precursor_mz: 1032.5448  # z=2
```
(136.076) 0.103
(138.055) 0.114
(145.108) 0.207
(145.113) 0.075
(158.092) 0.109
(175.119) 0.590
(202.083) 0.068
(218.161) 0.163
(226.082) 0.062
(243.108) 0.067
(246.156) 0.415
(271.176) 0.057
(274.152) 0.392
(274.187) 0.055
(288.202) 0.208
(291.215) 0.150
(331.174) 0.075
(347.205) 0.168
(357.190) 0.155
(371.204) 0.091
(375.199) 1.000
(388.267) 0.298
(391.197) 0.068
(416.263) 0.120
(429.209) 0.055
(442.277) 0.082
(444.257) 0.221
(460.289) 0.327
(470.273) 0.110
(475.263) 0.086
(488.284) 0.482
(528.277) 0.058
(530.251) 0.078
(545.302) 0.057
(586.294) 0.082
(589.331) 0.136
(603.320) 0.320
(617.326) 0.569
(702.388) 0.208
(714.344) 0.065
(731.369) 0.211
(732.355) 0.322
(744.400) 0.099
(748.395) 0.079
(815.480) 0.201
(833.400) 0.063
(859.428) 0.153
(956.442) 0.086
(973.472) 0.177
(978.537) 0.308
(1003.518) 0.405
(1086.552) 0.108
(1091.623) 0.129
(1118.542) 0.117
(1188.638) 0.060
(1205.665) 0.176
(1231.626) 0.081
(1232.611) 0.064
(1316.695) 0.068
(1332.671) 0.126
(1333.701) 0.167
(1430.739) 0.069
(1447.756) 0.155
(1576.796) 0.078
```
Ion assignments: 175.119 y(1); 274.187 y(2); 475.263 y(4); 603.320 y(6); 702.388 y(7); 815.480 y(8); 978.537 y(9); 1091.623 y(10); 1205.665 y(11); 1447.756 y(13); 1576.796 y(14); 274.152 b(1); 375.199 b(2); 488.284 b(3); 617.326 b(4); 731.369 b(5); 859.428 b(6); 973.472 b(7); 1086.552 b(8); 158.092 y(1)-NH3; 371.204 y(3)-NH3; 586.294 y(6)-NH3; 1188.638 y(11)-NH3; 1316.695 y(12)-NH3; 1430.739 y(13)-NH3; 357.190 b(2)-H2O; 470.273 b(3)-H2O; 714.344 b(5)-NH3; 956.442 b(7)-NH3; 246.156 a(1); 347.205 a(2); 460.289 a(3); 589.331 a(4); 202.083 int SN; 243.108 int NQ; 391.197 int NLY; 136.076 immonium Y; 145.108 whole tag
Proposed sequence: [+144.1021]-ETLENQNLYLVGASNVR
Certainty: almost certain, 99%
Theoretical neutral mass: 2063.0769 Da | Bond coverage: 14 of 16 | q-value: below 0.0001 | From protein: Anoctamin-10 (Ano10, Q8BH79) | Protein's organism: Mus musculus | Precursor neutral mass: 2063.075 Da | Order taken from the database: G12-A13, S14-N15

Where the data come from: The specimen is from Mus musculus. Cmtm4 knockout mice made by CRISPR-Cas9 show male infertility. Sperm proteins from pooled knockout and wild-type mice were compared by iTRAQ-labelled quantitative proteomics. The sample: material: sperm; itraq mix: Cmtm4 knockout and wild type. Peptides were produced with trypsin as the protease. The peptides were measured on Q Exactive.